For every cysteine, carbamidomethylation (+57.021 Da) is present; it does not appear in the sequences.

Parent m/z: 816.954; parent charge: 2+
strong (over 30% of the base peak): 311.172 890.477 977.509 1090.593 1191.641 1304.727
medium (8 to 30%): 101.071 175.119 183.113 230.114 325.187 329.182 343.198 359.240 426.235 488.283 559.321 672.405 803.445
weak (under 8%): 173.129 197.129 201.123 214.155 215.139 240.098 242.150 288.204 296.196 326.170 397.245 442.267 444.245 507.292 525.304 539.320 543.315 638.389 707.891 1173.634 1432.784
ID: VTQLTLSSMLAEAIR
Confidence in the match: near certain
Monoisotopic mass: 1631.8916 Da
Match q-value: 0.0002
Protein match: Ribose-phosphate pyrophosphokinase (prs, Q9KQ22)
Location: 287-301
Stretches of unproven order: V1-T2
Peak assignments:
  977.509 y9
  1191.641 y11
  1090.593 y10
  890.477 y8
  311.172 b3-18
  1304.727 y12
  329.182 b3
  803.445 y7
  230.114 int. TQ
  101.071 immonium Q
  672.405 y6
  559.321 y5
  183.113 b2-18
  359.240 y3
  175.119 y1
  343.198 int. TQL
  488.283 y4
  325.187 int. TQL-18
  525.304 b5-18
  214.155 int. QL-28
  242.150 int. QL
  707.891 y13-18(2+)
  201.123 b2
  442.267 b4
  1432.784 y13
  173.129 a2
  638.389 b6-18
  543.315 b5
  197.129 int. LT-18
  1173.634 y11-18
  215.139 int. LT
  288.204 y2
  444.245 int. TQLT

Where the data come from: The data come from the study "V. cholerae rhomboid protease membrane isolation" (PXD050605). Organism: Vibrio cholerae O1 biovar El Tor str. N16961. Proteins were proteolysed with trypsin. For these measurements the instrument was Orbitrap Fusion Lumos.